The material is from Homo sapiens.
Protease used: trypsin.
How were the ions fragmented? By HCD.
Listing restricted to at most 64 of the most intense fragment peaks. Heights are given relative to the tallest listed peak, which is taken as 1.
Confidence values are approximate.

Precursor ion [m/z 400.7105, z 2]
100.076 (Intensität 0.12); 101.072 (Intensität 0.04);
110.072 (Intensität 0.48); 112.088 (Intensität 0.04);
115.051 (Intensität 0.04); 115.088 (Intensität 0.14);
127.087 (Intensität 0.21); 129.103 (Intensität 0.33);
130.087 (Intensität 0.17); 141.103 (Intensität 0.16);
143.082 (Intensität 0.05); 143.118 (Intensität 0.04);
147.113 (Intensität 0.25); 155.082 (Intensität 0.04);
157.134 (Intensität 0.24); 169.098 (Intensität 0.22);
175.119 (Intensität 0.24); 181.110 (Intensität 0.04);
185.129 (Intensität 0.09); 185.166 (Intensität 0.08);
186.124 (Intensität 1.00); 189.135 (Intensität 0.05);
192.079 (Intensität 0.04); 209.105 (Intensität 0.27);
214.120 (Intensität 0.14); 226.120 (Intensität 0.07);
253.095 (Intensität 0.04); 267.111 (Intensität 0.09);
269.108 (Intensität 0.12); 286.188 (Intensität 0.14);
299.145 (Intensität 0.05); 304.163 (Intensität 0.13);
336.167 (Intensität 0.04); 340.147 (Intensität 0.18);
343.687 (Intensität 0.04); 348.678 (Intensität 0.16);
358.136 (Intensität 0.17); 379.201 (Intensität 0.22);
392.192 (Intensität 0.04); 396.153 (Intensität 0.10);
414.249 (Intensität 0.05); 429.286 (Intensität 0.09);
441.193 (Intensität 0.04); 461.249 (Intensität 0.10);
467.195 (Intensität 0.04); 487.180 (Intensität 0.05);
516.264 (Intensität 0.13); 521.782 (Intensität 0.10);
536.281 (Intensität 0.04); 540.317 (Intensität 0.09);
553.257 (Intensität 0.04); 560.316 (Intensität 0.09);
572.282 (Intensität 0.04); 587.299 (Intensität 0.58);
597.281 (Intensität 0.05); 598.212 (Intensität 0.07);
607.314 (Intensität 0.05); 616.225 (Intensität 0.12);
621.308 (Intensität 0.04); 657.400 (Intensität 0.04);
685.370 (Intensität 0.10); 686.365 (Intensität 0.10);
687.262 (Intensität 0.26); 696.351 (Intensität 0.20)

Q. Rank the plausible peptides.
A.
- NVAHMTK, 0.99

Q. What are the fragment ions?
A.
* 110.07 = immonium H
* 129.10 = y1-H2O
* 130.09 = y1-NH3
* 147.11 = y1
* 186.12 = a2
* 214.12 = b2
* 340.15 = internal AHM
* 343.69 = y6(2+)
* 379.20 = y3
* 392.19 = prec-NH3(2+)
* 441.19 = internal AHMT
* 516.26 = y4
* 553.26 = b5
* 587.30 = y5
* 686.37 = y6

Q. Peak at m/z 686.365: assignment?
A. m/z 686.365 is due to y6, that is, the last 6 residues (VAHMTK), charge 1+.

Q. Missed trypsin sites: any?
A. None.